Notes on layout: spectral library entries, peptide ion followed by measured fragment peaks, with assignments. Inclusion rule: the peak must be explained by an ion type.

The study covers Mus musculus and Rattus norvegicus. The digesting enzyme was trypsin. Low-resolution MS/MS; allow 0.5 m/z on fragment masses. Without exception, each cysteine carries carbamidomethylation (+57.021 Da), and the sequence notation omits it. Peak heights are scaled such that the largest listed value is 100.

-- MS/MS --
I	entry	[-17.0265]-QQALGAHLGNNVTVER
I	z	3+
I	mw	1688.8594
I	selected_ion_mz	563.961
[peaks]
240.02(7) (b2)
311.07(23) (b3)
403.25(5) (y3)
424.33(12) (b4)
481.21(9) (b5)
482.40(3) (b5 isotope)
504.30(77) (y4)
585.03(9) (b12-H2O 2+)
593.81(83) (b12 2+)
603.45(8) (y5)
605.37(10) (y11 2+)
633.84(100) (y12 2+)
644.47(8) (b13 2+)
689.33(5) (b7)
690.39(21) (y13 2+)
717.43(6) (y6)
718.49(3) (y6 isotope)
725.97(9) (y14 2+)
1087.51(7) (b11)
How sure: 0.99

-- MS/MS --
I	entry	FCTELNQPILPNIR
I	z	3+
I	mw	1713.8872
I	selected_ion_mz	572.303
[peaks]
411.68(61) (y7 2+)
447.22(36) (b7 2+)
499.32(100) (y4)
500.46(14) (y4 isotope)
532.95(21) (y9 2+)
538.17(42) (b4)
539.36(20) (b4 isotope)
612.35(73) (y5)
613.36(18) (y5 isotope)
633.27(16) (b5-H2O)
651.24(33) (b5)
704.44(58) (y12 2+)
725.35(27) (y6)
765.33(25) (b6)
822.47(84) (y7)
823.49(19) (y7 isotope)
893.26(36) (b7)
How sure: 0.99